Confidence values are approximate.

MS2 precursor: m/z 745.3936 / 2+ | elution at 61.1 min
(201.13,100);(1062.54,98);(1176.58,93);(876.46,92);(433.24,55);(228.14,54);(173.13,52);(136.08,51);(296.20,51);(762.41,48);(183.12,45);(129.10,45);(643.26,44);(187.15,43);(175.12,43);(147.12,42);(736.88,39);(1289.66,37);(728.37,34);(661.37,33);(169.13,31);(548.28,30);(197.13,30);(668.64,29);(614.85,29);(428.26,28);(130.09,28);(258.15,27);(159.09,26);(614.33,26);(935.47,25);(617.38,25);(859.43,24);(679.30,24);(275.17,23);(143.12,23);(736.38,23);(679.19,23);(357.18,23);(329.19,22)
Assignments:
201.13 b(2)
1062.54 y(9)
1176.58 y(10)
876.46 y(8)
433.24 y(4)
228.14 int IN
173.13 a(2)
296.20 b(3)-H2O
762.41 y(7)
183.12 b(2)-H2O
129.10 y(1)-H2O
147.12 y(1)
736.88 parent-NH3++
1289.66 y(11)
728.37 b(6)
661.37 y(6)
548.28 y(5)
428.26 b(4)
130.09 y(1)-NH3
258.15 y(2)-NH3
159.09 Imm-W
614.33 b(5)
859.43 y(8)-NH3
275.17 y(2)
736.38 parent-H2O++
329.19 y(3)-NH3
Call: VTINWNTLDSAQK [0.99]
Share of listed intensity explained: 73%; Observed mass: 1488.773 Da; Order not fixed by the main ion series: V1-T2, S10-A11

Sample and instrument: Protein cleavage by trypsin. Run on Orbitrap Fusion, fragmented with HCD.